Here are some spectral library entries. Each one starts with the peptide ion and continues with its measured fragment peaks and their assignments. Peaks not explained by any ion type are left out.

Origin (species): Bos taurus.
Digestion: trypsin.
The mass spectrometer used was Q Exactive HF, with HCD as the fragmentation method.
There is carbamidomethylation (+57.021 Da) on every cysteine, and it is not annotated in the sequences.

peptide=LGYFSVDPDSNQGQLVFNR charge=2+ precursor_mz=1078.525
<peaks>
> 175.119: I = 94 (y(1))
> 289.162: I = 99 (y(2))
> 334.176: I = 230 (b(3))
> 368.161: I = 58 (int GYF)
> 436.229: I = 313 (y(3))
> 449.205: I = 77 (int FSVD)
> 535.298: I = 132 (y(4))
> 648.384: I = 111 (y(5))
> 649.329: I = 70 (b(6)-H2O)
> 687.845: I = 87 (y(12)++)
> 764.356: I = 67 (b(7)-H2O)
> 782.369: I = 152 (b(7))
> 833.463: I = 179 (y(7))
> 903.437: I = 70 (y(16)-NH3++)
> 961.532: I = 70 (y(8))
> 1162.594: I = 74 (y(10))
> 1374.678: I = 999 (y(12))
> 1489.714: I = 507 (y(13))
> 1588.758: I = 146 (y(14))
> 1675.795: I = 143 (y(15))
</peaks>
Estimated confidence: confident

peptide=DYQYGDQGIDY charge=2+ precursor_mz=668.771
<peaks>
> 182.082: I = 653 (y(1))
> 251.102: I = 700 (a(2))
> 279.098: I = 342 (b(2))
> 297.108: I = 999 (y(2))
> 358.136: I = 134 (int GDQG)
> 407.156: I = 271 (b(3))
> 464.178: I = 161 (int QYGD)
> 570.225: I = 170 (b(4))
</peaks>
Estimated confidence: confident

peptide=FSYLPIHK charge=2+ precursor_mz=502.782
<peaks>
> 147.113: I = 699 (y(1))
> 207.113: I = 516 (a(2))
> 235.108: I = 325 (b(2))
> 266.161: I = 143 (y(2)-H2O)
> 284.171: I = 415 (y(2))
> 348.200: I = 175 (int PIH)
> 380.160: I = 279 (b(3)-H2O)
> 398.168: I = 132 (b(3))
> 494.310: I = 999 (y(4))
> 607.390: I = 340 (y(5))
> 770.453: I = 371 (y(6))
> 857.491: I = 470 (y(7))
</peaks>
Estimated confidence: confident